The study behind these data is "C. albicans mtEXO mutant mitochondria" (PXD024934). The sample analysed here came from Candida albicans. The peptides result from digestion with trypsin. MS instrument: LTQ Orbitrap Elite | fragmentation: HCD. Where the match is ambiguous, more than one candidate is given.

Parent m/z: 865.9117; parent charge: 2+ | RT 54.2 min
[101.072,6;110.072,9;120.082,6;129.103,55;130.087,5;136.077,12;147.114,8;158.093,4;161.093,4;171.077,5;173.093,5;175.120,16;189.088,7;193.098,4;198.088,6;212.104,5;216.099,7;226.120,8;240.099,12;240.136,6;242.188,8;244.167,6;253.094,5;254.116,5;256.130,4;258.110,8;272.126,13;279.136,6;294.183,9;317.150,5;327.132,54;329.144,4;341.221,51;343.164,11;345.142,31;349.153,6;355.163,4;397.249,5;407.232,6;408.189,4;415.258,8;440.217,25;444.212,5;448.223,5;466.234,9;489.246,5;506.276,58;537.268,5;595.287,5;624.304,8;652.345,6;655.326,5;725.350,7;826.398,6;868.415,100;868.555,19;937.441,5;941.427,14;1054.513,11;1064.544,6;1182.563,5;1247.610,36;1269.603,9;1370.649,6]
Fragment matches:
  147.114 y(1)
  294.183 y(2)
  466.234 y(4)
  537.268 y(5)
  624.304 y(6)
  725.350 y(7)
  826.398 y(8)
  941.427 y(9)
  1054.513 y(10)
  1182.563 y(11)
  1269.603 y(12)
  1370.649 y(13)
  189.088 b(2)
  129.103 y(1)-H2O
  130.087 y(1)-NH3
  448.223 y(4)-H2O
  171.077 b(2)-H2O
  272.126 b(3)-H2O
  343.164 b(4)-H2O
  444.212 b(5)-H2O
  161.093 a(2)
  101.072 imm Q
  120.082 imm F
Likeliest peptide: TSTATSQIDTTSAGDFK - 99%
Modifications: none
Chemical formula: C71H115N19O31
Calculated mass: 1729.8006 Da
Error: +4.7 ppm
Share of listed intensity explained: 27%
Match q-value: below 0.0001
From protein: DNA-directed RNA polymerase (RPO41, A0A1D8PCA4)
Position in protein: 28-44
Measured neutral mass: 1729.809 Da
Order not fixed by the main ion series: T1-S2, T3-A4, G14-D15